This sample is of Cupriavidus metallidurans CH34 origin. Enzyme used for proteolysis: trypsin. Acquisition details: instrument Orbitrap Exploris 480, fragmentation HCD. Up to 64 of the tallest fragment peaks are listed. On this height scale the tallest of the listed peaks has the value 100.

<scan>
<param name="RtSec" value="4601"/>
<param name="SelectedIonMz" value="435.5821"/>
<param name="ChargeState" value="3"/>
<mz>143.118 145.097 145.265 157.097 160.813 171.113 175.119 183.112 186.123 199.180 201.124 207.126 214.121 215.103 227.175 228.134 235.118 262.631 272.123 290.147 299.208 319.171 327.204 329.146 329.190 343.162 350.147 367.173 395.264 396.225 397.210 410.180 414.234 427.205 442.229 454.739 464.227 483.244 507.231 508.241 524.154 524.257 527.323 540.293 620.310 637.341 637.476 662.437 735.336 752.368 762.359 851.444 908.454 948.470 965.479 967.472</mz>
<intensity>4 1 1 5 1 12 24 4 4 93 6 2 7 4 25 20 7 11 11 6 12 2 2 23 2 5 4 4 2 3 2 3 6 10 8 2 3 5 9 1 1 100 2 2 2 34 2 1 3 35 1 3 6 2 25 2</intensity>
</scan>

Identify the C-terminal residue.
R, that is, arginine.

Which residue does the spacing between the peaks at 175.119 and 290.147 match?
The peaks are 115.028 apart, matching aspartate (D) with residue mass 115.027.

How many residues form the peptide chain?
Its length is 12 residues.

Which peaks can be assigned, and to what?
175.12 [y1], 290.15 [y2], 427.21 [y3], 524.26 [y4], 262.63 [y4^2], 637.34 [y5], 319.17 [y5^2], 752.37 [y6], 851.44 [y7], 908.45 [y8], 965.48 [y9], 483.24 [y9^2], 227.18 [b2], 410.18 [y3-17], 507.23 [y4-17], 620.31 [y5-17], 735.34 [y6-17], 199.18 [a2], 143.12 [internal-LG-28], 157.10 [internal-GV], 171.11 [internal-LG], 207.13 [internal-PH-28], 215.10 [internal-VD], 228.13 [internal-LGG], 235.12 [internal-PH], 272.12 [internal-GVD], 327.20 [internal-LGGV], 329.15 [internal-GGVD], 350.15 [internal-PHD]

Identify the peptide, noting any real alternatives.
#1 LILGGVDIPHDR [very strong]

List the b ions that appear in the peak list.
b2.

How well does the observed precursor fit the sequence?
The theoretical value, m/z 435.5822, yields a relative error of -0.3 ppm.